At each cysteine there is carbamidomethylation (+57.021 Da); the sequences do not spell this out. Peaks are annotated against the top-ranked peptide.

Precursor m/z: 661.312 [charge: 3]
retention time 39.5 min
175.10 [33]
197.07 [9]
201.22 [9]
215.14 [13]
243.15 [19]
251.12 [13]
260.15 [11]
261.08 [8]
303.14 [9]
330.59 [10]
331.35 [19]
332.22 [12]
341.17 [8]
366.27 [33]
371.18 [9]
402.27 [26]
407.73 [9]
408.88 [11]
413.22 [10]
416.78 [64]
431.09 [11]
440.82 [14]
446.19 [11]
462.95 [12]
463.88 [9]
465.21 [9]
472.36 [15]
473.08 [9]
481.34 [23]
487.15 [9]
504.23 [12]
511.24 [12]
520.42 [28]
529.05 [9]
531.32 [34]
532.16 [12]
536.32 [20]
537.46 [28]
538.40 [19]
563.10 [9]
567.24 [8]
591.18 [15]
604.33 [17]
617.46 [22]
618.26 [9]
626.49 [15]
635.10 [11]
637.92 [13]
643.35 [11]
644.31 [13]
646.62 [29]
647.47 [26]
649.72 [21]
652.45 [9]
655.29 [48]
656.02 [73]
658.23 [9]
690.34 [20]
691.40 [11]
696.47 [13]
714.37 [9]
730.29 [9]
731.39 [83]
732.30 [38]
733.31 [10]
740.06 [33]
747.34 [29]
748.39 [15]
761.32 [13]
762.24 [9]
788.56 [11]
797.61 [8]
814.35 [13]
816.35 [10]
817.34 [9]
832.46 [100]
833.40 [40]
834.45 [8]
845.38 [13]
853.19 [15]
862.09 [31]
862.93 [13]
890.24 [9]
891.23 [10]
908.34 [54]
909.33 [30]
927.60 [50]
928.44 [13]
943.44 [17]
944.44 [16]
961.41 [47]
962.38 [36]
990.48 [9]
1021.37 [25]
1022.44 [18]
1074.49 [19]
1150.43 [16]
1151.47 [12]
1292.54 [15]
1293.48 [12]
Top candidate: unknown

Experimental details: The origin of the sample is Homo sapiens. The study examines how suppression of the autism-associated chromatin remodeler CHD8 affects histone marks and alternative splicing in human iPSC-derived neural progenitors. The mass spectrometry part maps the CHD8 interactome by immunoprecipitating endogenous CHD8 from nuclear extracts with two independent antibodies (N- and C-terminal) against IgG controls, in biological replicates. Experimental condition: strain: iPSC-derived neural progenitor line GM8330-8; material: nuclear fraction; treatment: CHD8 immunoprecipitation (antibody NB100-60417, N-terminal); extract: co-immunoprecipitate, in-gel trypsin digest. Enzyme: trypsin. Instrument = Orbitrap Fusion; fragmentation = HCD. MS2 resolution: low (0.5 m/z tolerance).